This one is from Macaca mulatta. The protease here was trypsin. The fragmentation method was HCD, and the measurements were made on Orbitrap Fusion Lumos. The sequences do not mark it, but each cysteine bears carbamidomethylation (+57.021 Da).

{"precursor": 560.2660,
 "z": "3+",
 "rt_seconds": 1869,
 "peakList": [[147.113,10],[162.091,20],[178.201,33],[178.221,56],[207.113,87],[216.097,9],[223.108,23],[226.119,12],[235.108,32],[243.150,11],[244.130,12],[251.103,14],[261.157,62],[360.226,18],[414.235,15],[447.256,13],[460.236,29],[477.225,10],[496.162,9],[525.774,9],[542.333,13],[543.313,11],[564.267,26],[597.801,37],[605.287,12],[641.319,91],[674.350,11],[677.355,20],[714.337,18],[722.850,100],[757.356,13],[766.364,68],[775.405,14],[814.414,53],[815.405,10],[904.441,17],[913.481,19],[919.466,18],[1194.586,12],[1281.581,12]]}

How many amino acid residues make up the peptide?
Residues: 15.

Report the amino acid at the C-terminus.
K (lysine).

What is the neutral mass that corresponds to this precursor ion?
1677.776 Da = 3 × (m/z − 1.00728).

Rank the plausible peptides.
FSYSSGHVHLSSENK, high, 99%

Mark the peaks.
147.113: y1; 207.113: a2; 223.108: int(SY-CO); 235.108: b2; 244.130: y2-NH3; 251.103: int(SY); 261.157: y2; 477.225: y4; 525.774: y9^2; 564.267: y5; 597.801: y11^2; 641.319: y12^2; 677.355: y6; 714.337: y13-NH3^2; 722.850: y13^2; 757.356: y14-H2O^2; 766.364: y14^2; 814.414: y7; 913.481: y8; 1194.586: y11

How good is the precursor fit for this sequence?
theoretical_mz=560.2655; error=+0.9 ppm.

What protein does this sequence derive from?
Complement C5 (C5, F7GHV1), residues 64 to 78; number of other genes with the same peptide: 1.

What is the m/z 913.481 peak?
That's y8 at m/z 913.481, in other words the last 8 residues (VHLSSENK), charge 1+.